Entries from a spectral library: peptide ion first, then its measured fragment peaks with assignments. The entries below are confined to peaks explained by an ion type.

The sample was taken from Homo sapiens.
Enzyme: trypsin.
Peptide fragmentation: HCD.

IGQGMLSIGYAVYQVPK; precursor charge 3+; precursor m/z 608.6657
129.103 125 y1-H2O
130.087 56 y1-NH3
136.077 999 imm(Y)
143.119 110 a2
147.114 116 y1
171.114 80 b2
173.130 85 int(LS-CO)
183.114 37 int(LS-H2O)
186.089 40 int(GQ)
193.098 217 int(GY-CO)
201.125 47 int(LS)
207.114 72 int(YA-CO)
221.093 110 int(GY)
226.156 160 y2-H2O
235.109 60 int(YA)
235.145 86 int(VY-CO)
243.110 44 int(GQG)
244.167 705 y2
263.140 51 int(VY)
292.131 425 int(YQ)
299.173 51 b3
302.155 49 int(GML)
334.179 51 int(IGY)
343.236 178 y3
391.200 301 int(VYQ)
453.286 38 y4-H2O
454.269 71 y4-NH3
470.209 57 b5-NH3
471.296 83 y4
487.236 53 b5
490.270 64 int(VYQV)
583.298 35 b6-NH3
600.321 39 b6
634.360 492 y5
669.343 119 b7-H2O
687.352 49 b7
733.429 308 y6
804.467 207 y7
839.449 74 b9-H2O
857.460 45 b9
967.531 44 y8
1024.554 95 y9
Estimated confidence: secure